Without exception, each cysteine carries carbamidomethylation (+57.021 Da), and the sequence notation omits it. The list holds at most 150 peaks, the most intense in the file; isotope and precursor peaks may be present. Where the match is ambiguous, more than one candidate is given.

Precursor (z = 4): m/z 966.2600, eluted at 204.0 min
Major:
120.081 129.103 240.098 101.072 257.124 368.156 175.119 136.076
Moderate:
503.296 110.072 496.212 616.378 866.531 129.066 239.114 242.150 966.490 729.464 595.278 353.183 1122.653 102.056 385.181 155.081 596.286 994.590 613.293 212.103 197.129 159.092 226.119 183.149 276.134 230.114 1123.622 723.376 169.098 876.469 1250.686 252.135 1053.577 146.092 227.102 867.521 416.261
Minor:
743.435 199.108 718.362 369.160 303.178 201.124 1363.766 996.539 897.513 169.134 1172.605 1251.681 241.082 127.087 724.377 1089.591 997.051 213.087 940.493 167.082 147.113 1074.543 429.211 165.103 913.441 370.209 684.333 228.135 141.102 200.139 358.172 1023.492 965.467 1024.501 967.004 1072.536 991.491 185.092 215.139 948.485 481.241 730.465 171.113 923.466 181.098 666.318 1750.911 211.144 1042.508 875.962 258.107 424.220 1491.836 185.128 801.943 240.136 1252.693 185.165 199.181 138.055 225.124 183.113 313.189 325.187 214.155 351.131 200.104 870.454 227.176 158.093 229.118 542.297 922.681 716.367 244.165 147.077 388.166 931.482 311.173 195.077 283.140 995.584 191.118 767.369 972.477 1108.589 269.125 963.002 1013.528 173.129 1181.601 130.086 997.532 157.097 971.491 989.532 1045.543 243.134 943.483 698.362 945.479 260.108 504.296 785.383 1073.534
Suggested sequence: EQQQVATQQLAFQQQLLQMQQLQQQHLLSLQR via the M+1 peak
Confidence in the match: weak
Not ruled out: EQQQVATQQLAFQQQLLQMQ(deam)QLQQQHLLSLQR, very weak; EQQQVATQQLAFQQQLLQ(deam)MQQLQQQHLLSLQR, very weak
Protein: Forkhead box protein P1 (FOXP1, Q9H334); Position in protein: 170-201; Neutral mass: 3861.011 Da (M+1 peak)
Annotation (best match):
101.072: imm. Q
102.056: a1
110.072: imm. H
120.081: imm. F
158.093: y1-NH3
171.113: internal VA
173.129: internal LS-CO
175.119: y1
183.113: internal LS-H2O
185.128: internal LA
199.181: internal LL-CO
200.139: internal QV-CO
201.124: internal LS
214.155: internal QL-CO
227.176: internal LL
228.135: internal QV
230.114: a2
240.098: b2-H2O
241.082: b2-NH3
242.150: internal QL
257.124: internal QQ
258.107: b2
260.108: internal QM
276.134: internal FQ
303.178: y2
313.189: internal QLA
358.172: a3
368.156: b3-H2O
369.160: b3-H2O M+1
370.209: internal QQL
385.181: internal QQQ
388.166: internal QMQ
416.261: y3
429.211: internal ATQQ
496.212: b4-H2O
503.296: y4
504.296: y4 M+1
595.278: b5-H2O
596.286: b5-H2O M+1
613.293: b5
616.378: y5
666.318: b6-H2O
684.333: b6
729.464: y6
730.465: y6 M+1
767.369: b7-H2O
785.383: b7
801.943: y13-NH3^2
866.531: y7
875.962: y14^2
876.469: y14^2 M+1
913.441: b8
931.482: y15-NH3^2
994.590: y8
996.539: y16^2
1023.492: b9-H2O
1024.501: b9-H2O M+1
1108.589: y18-NH3^2
1122.653: y9
1250.686: y10
1251.681: y10 M+1
1252.693: y10 M+2
1363.766: y11
1491.836: y12
1750.911: y14

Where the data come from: In terms of species, the sample is from Homo sapiens. Recorded for this sample: material: peripheral blood mononuclear cells; treatment: inflammatory stimulation; extract: nuclear proteins; method: Q Exactive LC-MS/MS. Protein digestion was performed with trypsin. MS/MS fragmentation: HCD.